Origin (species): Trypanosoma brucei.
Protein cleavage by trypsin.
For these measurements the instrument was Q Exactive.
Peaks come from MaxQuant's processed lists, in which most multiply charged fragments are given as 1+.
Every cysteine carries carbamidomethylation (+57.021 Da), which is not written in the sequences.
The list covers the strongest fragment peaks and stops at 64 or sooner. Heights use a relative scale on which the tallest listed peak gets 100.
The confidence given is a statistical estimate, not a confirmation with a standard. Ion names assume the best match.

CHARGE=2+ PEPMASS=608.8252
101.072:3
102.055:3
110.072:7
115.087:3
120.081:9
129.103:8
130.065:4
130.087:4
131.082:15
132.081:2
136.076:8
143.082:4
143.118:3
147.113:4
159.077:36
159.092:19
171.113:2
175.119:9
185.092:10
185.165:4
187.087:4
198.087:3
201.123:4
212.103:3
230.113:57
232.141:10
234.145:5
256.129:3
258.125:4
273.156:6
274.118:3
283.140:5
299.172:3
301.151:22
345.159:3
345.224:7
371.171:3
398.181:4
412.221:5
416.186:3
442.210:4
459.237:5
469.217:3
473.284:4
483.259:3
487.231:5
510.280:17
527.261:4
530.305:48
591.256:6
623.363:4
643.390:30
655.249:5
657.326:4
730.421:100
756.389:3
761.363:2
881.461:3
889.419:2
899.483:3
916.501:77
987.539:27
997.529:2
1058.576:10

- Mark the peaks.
  730.421 (y(7)), 916.501 (y(8)), 230.113 (b(3)), 530.305 (y(5)), 159.077 (b(2)), 643.390 (y(6)), 987.539 (y(9)), 301.151 (b(4)), 159.092 (imm. W), 131.082 (a(2)), 1058.576 (y(10)), 232.141 (y(2)), 175.119 (y(1)), 345.224 (y(3)), 273.156 (a(4)), 283.140 (b(4)-H2O), 487.231 (b(5)), 459.237 (a(5)), 473.284 (y(4)), 143.082 (int AA), 258.125 (int AW), 201.123 (int SL), 212.103 (b(3)-H2O), 899.483 (y(8)-NH3), 143.118 (int LG-CO), 469.217 (b(5)-H2O), 274.118 (int WS), 101.072 (imm. Q), 299.172 (int LGQ), 345.159 (int AWS), 115.087 (int AA-CO), 171.113 (int LG)

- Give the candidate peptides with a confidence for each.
  SAAAWSLGQIGR [99%]

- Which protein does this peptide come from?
  Sperm-associated antigen 6 (TB927.1.2670, Q4GYV5), residues 354 to 365.

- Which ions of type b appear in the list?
  b2, b3, b4 and b5.